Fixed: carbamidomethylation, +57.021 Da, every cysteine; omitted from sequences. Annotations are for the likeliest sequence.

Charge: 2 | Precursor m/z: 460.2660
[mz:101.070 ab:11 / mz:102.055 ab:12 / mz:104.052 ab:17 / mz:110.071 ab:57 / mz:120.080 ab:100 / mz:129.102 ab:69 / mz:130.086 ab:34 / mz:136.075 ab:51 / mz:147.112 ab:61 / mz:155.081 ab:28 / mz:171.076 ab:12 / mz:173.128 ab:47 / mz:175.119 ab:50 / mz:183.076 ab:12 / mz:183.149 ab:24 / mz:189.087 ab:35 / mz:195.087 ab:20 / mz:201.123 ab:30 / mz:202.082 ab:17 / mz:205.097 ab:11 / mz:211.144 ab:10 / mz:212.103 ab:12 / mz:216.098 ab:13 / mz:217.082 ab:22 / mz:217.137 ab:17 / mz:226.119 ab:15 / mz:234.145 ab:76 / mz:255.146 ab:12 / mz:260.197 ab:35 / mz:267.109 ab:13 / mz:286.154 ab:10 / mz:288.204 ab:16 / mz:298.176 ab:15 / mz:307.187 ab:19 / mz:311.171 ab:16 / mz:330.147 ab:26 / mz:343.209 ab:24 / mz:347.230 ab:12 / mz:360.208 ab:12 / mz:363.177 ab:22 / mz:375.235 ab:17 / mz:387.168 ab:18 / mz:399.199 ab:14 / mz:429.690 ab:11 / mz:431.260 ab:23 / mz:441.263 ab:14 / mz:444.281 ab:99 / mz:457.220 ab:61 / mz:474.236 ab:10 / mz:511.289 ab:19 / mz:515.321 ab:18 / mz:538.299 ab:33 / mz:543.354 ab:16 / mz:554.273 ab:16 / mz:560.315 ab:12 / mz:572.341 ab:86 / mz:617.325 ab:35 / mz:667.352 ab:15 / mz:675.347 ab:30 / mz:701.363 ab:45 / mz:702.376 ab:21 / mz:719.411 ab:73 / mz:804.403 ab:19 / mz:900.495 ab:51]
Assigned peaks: 129.10 [y1-H2O], 130.09 [y1-NH3], 136.08 [imm. Y], 147.11 [y1], 173.13 [a2], 201.12 [b2], 298.18 [b3], 360.21 [y6^2], 511.29 [b5], 702.38 [y6-NH3], 719.41 [y6]
Peptide: TVPNVYVK 85%
PTMs: none; Elemental formula: C43H70N10O12; Calculated mass: 918.5175 Da; Precursor mass error: -0.0 ppm; Intensity explained: 23%; Protein: thioredoxin-disulfide reductase (NADPH) (g.34714, A0A1B6EL98); Precursor neutral mass: 918.517 Da; Residues whose order the peaks leave open: T1-V2, N4-V5, Y6-V7
Probable second peptide in the scan: QAFGAPISK (2+, m/z 459.76): 234.15 [y2], 347.23 [y3], 444.28 [y4], 515.32 [y5], 572.34 [y6]

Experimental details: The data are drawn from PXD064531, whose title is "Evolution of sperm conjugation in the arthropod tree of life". Sample details: organism: Cuerna striata; material: spermatostyles (pooled from several males); extract: SDS-PAGE gel slice, in-gel tryptic digest; fraction: gel slice 3. Digestion of the proteins employed trypsin. Recorded on Orbitrap Fusion Lumos.